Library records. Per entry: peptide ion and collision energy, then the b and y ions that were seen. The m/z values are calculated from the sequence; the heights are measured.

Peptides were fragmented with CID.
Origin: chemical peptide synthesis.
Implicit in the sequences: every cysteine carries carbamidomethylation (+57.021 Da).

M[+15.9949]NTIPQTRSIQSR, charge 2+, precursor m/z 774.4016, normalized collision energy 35
262.086 317 b2
262.151 317 y2
363.133 256 b3
390.210 24 y3
424.241 170 y7++
476.217 44 b4
488.270 49 y8++
503.294 252 y4
523.258 999 b9++
536.797 753 y9++
579.800 154 b10++
590.326 576 y5
593.339 465 y10++
643.830 480 b11++
643.862 480 y11++
687.346 286 b12++
700.884 363 y12++
701.329 414 b6
746.427 464 y6
847.474 177 y7
958.477 280 b8
975.533 71 y8
1045.510 72 b9
1072.586 333 y9
1158.594 217 b10
1185.670 97 y10
1286.652 260 b11
1286.718 260 y11
1373.684 241 b12

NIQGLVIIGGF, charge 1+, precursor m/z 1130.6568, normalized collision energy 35
356.193 6 b3
393.213 14 y4
413.214 16 b4
506.297 32 y5
526.298 55 b5
605.366 65 y6
625.367 332 b6
718.450 18 y7
738.451 706 b7
775.471 84 y8
851.535 999 b8
903.530 131 y9
908.556 556 b9
965.578 662 b10
1016.614 12 y10

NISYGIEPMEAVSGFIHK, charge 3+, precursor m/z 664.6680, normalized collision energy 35
228.134 272 b2
284.172 38 y2
301.176 3 y5++
315.166 53 b3
344.692 7 y6++
394.227 7 y7++
397.256 45 y3
478.230 40 b4
494.267 21 y9++
535.251 48 b5
544.324 39 y4
601.346 79 y5
608.313 114 y11++
648.335 117 b6
688.378 46 y6
729.376 127 y13++
757.887 999 y14++
777.378 40 b7
787.446 14 y7
858.483 28 y8
874.430 121 b8
1005.471 3 b9
1118.566 8 y10
1134.514 1 b10
1205.551 2 b11
1215.619 22 y11

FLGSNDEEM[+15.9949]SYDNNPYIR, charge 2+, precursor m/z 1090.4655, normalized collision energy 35
318.181 3 b3
405.213 4 b4
451.266 40 y3
519.256 23 b5
548.319 999 y4
571.267 7 y9++
634.283 71 b6
644.785 17 y10++
662.362 338 y5
709.306 4 y11++
763.326 43 b7
773.828 6 y12++
776.405 381 y6
831.341 15 y13++
888.362 12 y14++
891.432 674 y7
892.368 350 b8
960.389 325 y16++
1016.931 86 y17++
1039.404 73 b9
1054.495 247 y8
1126.436 31 b10
1141.527 405 y9
1288.563 285 y10
1289.499 268 b11
1404.526 149 b12
1417.605 261 y11
1518.569 88 b13
1546.648 101 y12
1632.612 267 b14
1661.675 84 y13
1729.665 21 b15
1775.718 16 y14
1862.750 6 y15
1892.728 18 b16
1919.771 19 y16

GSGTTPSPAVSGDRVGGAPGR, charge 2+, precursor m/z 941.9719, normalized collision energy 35
303.130 6 b4
329.193 126 y3
400.230 47 y4
404.178 16 b5
457.252 55 y5
471.249 4 y10++
501.230 22 b6
514.273 146 y6
564.299 26 y12++
588.262 9 b7
599.818 24 y13++
613.342 783 y7
648.344 234 y14++
685.315 17 b8
685.339 17 b15++
691.860 22 y15++
713.850 14 b16++
740.387 353 y16++
742.360 19 b17++
756.352 18 b9
769.443 999 y8
777.879 8 b18++
790.911 156 y17++
826.405 11 b19++
841.434 74 y18++
854.916 25 b20++
855.421 54 b10
869.945 171 y19++
884.470 28 y9
913.461 42 y20++
942.453 1 b11
999.474 13 b12
1028.523 36 y11
1114.501 386 b13
1127.592 13 y12
1198.629 10 y13
1270.602 103 b14
1295.682 35 y14
1369.671 45 b15
1382.714 6 y15
1426.692 60 b16
1479.766 48 y16
1483.714 56 b17
1554.751 189 b18
1580.814 1 y17
1651.803 3 b19
1681.862 4 y18
1708.825 74 b20

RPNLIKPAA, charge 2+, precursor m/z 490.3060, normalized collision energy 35
161.092 20 y2
241.148 4 b4++
250.166 2 y5++
254.161 25 b2
258.145 442 y3
306.708 2 y6++
361.737 4 b6++
363.729 3 y7++
368.204 57 b3
386.240 78 y4
410.264 277 b7++
412.255 22 y8++
445.782 566 b8++
481.288 310 b4
499.324 8 y5
594.372 255 b5
612.408 134 y6
722.467 999 b6
726.451 7 y7
819.520 12 b7
823.504 22 y8
890.557 5 b8

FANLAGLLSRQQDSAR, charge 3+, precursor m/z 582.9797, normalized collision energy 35
175.119 3 y1
219.113 80 b2
246.156 3 y2
333.156 166 b3
333.188 166 y3
352.670 9 y6++
430.720 100 y7++
446.240 126 b4
448.215 53 y4
474.236 217 y8++
517.277 143 b5
522.303 54 b10++
530.778 171 y9++
574.298 85 b6
576.274 57 y5
587.320 3 y10++
615.831 996 y11++
650.362 85 b12++
651.350 939 y12++
687.382 35 b7
704.332 59 y6
707.875 235 b13++
707.892 235 y13++
751.392 31 b14++
764.913 999 y14++
800.432 148 y15++
800.466 148 b8
860.433 1 y7
887.499 30 b9
947.465 1 y8
1043.600 8 b10
1173.633 1 y10
1501.776 1 b14